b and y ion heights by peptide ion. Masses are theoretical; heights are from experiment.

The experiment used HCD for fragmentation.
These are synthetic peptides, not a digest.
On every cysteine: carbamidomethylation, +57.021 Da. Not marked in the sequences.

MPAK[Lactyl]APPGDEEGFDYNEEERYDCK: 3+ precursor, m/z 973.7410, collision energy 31
147.113:0.754 "y1", 229.101:0.376 "b2", 300.138:0.608 "b3", 383.202:0.042 "b7++", 500.254:1.000 "b4", 571.291:0.985 "b5", 700.314:0.145 "b13++", 937.445:0.013 "b9", 1066.487:0.022 "b10", 1077.913:0.040 "y17++"
1195.530:0.031 "b11", 1252.551:0.016 "b12", 1307.040:0.071 "b22++", 1520.596:0.087 "y11", 1677.710:0.019 "b15"

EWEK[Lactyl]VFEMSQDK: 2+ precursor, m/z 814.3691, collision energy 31
147.113:0.176 "y1", 262.140:0.151 "y2", 316.129:0.330 "b2", 369.160:0.037 "y6++", 390.198:0.168 "y3", 445.172:0.155 "b3", 477.230:0.480 "y4", 608.271:0.473 "y5", 645.288:0.103 "b4", 656.808:0.015 "y10++"
737.313:0.382 "y6", 744.356:0.028 "b5", 749.848:0.013 "y11++", 884.382:1.000 "y7", 983.450:0.909 "y8", 1151.508:0.008 "b8", 1183.566:0.214 "y9", 1312.609:0.203 "y10", 1498.688:0.007 "y11"

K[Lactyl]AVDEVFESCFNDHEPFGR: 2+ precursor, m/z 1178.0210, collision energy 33
175.119:0.526 "y1", 232.140:0.034 "y2", 371.229:0.025 "b3", 486.256:0.085 "b4", 615.298:0.153 "b5", 714.367:0.028 "b6", 1118.501:0.035 "y9", 1237.541:1.000 "b10"

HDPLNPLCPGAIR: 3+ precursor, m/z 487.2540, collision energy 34
127.050:0.009 "b2++", 175.119:0.296 "y1", 232.119:0.017 "b4++", 253.093:0.239 "b2", 257.161:0.100 "y5++", 288.203:0.055 "y2", 289.140:0.049 "b5++", 337.176:0.012 "y6++", 337.666:0.034 "b6++", 350.146:0.040 "b3"
359.240:0.020 "y3", 416.262:0.132 "y4", 442.245:0.019 "y8++", 463.230:0.139 "b4", 513.314:0.714 "y5", 577.273:1.000 "b5", 673.345:0.572 "y6", 786.429:0.043 "y7", 787.410:0.050 "b7", 883.482:0.037 "y8"

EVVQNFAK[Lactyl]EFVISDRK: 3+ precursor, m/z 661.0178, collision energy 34
147.113:0.119 "y1", 152.111:0.012 "y2++", 229.118:0.558 "b2", 303.214:0.410 "y2", 309.682:0.044 "y5++", 328.187:0.032 "b3", 359.216:0.028 "y6++", 418.241:0.109 "y3", 432.751:0.058 "y7++", 456.245:0.017 "b4"
497.272:0.043 "y8++", 505.273:0.854 "y4", 570.288:0.019 "b5", 597.330:0.187 "y9++", 618.357:1.000 "y5", 632.848:0.227 "y10++", 706.383:0.228 "y11++", 717.357:0.027 "b6", 717.425:0.617 "y6", 763.404:0.387 "y12++"
788.394:0.027 "b7", 827.433:0.205 "y13++", 864.494:0.706 "y7", 876.968:0.188 "y14++", 993.536:0.878 "y8", 1117.552:0.051 "b9", 1193.652:0.514 "y9", 1264.690:0.470 "y10", 1411.758:0.166 "y11", 1525.801:0.163 "y12"

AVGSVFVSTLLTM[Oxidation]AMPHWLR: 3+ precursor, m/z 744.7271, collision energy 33
171.113:0.180 "b2", 175.119:0.934 "y1", 228.134:0.324 "b3", 288.203:0.042 "y2", 315.166:0.523 "b4", 354.701:0.123 "y5++", 414.235:0.069 "b5", 561.303:0.063 "b6", 708.394:1.000 "y5", 1029.531:0.138 "b19++"
1057.507:0.094 "y8"

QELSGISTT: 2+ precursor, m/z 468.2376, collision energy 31
120.066:1.000 "y1", 221.113:0.348 "y2", 258.108:0.370 "b2", 308.145:0.110 "y3", 371.193:0.280 "b3", 458.225:0.143 "b4", 515.246:0.454 "b5", 628.330:0.473 "b6", 715.362:0.073 "b7", 807.409:0.015 "y8"
816.410:0.041 "b8"

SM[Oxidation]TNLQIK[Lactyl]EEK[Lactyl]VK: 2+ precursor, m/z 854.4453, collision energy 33
147.113:0.376 "y1", 235.075:0.682 "b2", 246.181:0.131 "y2", 336.122:0.172 "b3", 446.297:0.356 "y3", 450.165:0.226 "b4", 563.249:0.364 "b5", 575.340:0.305 "y4", 691.308:0.054 "b6", 704.383:0.449 "y5"
904.499:1.000 "y6", 1017.583:0.804 "y7", 1145.641:0.580 "y8", 1258.725:0.346 "y9", 1372.768:0.193 "y10", 1473.816:0.243 "y11"